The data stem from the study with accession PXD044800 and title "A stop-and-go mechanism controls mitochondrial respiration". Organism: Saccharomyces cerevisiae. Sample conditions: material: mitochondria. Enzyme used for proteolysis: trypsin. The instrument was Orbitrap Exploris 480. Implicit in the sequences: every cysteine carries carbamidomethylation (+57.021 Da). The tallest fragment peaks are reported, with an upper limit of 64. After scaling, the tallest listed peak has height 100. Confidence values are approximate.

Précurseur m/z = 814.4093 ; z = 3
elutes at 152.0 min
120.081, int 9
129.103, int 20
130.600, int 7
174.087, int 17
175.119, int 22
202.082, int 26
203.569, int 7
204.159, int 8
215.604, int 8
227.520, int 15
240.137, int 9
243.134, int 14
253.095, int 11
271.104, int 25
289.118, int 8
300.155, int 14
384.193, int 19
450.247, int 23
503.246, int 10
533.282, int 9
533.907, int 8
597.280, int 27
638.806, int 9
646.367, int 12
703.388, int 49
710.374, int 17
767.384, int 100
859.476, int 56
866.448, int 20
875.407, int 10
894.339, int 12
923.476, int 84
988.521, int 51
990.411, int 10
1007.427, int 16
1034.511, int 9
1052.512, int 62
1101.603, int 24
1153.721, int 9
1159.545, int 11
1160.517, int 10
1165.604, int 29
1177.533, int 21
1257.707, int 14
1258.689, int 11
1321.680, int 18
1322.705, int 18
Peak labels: y1 +R at 175.119; y3 +FQ at 450.247; y4 +M[+15.9949] at 597.280; y5 +L at 710.374; y6 +G at 767.384; y6++ at 384.193; y7 +V at 866.448; y8 +G at 923.476; y9 +E at 1052.512; y10 +I at 1165.604; y12 +GV at 1321.680; b2 +NS at 202.082; b3 +S at 289.118; b5 +IT at 503.246; b8 +CAC at 894.339; b9 +L at 1007.427; b11 +LG at 1177.533; y4-CH4SO at 533.282; y5-CH4SO at 646.367; y6-CH4SO at 703.388; y8-CH4SO at 859.476; y9-CH4SO at 988.521; y9-H2O at 1034.511; y10-CH4SO at 1101.603; b3-H2O at 271.104; b9-NH3 at 990.411; b11-NH3 at 1160.517; a2 at 174.087; internal IE at 243.134; internal IEG at 300.155; immonium F at 120.081
Sequence: NSSITCACLLGVIEGVGLM[+15.9949]FQR (fairly high, 90%)
Modifications: oxidation on M19
Calculated monoisotopic mass: 2440.1913 Da
Intensity explained: 83%
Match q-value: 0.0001
Source protein: Mitochondrial import inner membrane translocase subunit TIM17 (TIM17, P39515)
Position in protein: 113-134
Taxon: Saccharomyces cerevisiae
Neutral mass: 2440.206 Da
Stretches of unproven order: N1-S2, I4-T5, C6-C8, F20-Q21